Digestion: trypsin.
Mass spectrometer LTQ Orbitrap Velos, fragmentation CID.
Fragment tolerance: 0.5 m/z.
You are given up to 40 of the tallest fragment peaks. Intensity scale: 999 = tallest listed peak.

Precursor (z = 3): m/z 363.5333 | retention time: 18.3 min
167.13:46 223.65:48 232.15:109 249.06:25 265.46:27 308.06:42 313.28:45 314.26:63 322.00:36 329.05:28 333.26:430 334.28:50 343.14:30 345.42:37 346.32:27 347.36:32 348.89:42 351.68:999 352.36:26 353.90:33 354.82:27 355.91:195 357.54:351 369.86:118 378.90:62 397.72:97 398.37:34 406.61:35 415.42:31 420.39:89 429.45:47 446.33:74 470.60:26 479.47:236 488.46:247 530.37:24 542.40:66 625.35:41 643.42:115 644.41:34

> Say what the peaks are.
y2 +GR 232.15; y3 +T 333.26; y4 +L 446.33; y9²⁺ 488.46; b5 542.40; b6 +T 643.42; b7²⁺ +L 378.90; y8-H2O²⁺ 397.72; y9-H2O²⁺ 479.47; b6-H2O 625.35; b7-H2O²⁺ 369.86; b8-H2O²⁺ 420.39; parent-H2O³⁺ 357.54; b6 M+1 644.41

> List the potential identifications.
IYHAGTLTGR
Certainty: very strong
Also possible: none found

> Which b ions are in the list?
b5, b6 and b7.

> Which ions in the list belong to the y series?
y2, y3, y4 and y9.